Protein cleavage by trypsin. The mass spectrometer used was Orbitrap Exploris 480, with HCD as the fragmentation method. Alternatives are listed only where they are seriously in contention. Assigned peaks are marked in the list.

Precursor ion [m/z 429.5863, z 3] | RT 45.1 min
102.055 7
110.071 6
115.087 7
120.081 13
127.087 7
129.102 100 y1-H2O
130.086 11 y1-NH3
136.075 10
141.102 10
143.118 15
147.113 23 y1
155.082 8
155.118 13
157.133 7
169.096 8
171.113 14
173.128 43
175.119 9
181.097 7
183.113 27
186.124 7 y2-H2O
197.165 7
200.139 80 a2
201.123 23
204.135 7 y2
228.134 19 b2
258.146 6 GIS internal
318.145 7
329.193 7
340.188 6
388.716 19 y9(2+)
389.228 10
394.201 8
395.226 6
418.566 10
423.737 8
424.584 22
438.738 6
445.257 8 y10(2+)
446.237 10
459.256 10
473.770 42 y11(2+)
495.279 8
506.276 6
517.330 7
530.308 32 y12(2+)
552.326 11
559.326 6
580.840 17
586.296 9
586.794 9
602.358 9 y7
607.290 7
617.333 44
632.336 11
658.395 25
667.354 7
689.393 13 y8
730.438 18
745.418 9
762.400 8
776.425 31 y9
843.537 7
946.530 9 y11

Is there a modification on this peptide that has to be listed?
No, there is none to report.

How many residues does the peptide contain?
Peptide length = 14 residues.

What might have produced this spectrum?
NIIGISSGKGGVGK, probability 99%

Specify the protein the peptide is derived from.
Iron-sulfur cluster carrier protein (BT_3895, Q8A0X6, Bacteroides thetaiotaomicron), residues 99 to 112; it is shared, with other genes numbering 6.

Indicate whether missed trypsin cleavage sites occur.
1 in total, after K9.

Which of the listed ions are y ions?
y1, y2, y7, y8, y9, y10, y11 and y12.

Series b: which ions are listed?
b2.